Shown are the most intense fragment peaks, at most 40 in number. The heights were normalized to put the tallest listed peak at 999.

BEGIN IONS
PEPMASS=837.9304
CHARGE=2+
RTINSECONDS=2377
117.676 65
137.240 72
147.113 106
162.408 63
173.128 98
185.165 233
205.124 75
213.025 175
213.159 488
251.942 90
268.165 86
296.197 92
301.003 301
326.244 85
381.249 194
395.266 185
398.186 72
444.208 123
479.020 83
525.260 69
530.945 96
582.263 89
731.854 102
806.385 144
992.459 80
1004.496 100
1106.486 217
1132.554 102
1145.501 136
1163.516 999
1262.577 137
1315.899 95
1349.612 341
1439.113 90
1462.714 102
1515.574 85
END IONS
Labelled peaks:
1163.516 → y12
213.159 → b2
1349.612 → y14
185.165 → a2
1106.486 → y11
395.266 → b4-H2O
806.385 → y7
1262.577 → y13
1145.501 → y12-H2O
147.113 → y1
731.854 → y15++
1462.714 → y15
582.263 → y12++
326.244 → b3
992.459 → y9
Top candidate: VLLSVGGGADSAGEK(lac)DK
Estimated confidence: moderate

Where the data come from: The sample under study is from Frankliniella sp. BIOUG14947-G11. Survey of lysine lactylation across the proteome of the western flower thrips, a vector of plant viruses. Whole thrips proteins were digested and lactylated peptides were enriched with an anti-lactyllysine antibody; there are no experimental groups. Sample conditions: material: whole insect; extract: anti-lactyllysine immunoaffinity enrichment. The sample was digested using trypsin. The peptide ions were fragmented by HCD; the mass spectrometer was Q Exactive HF.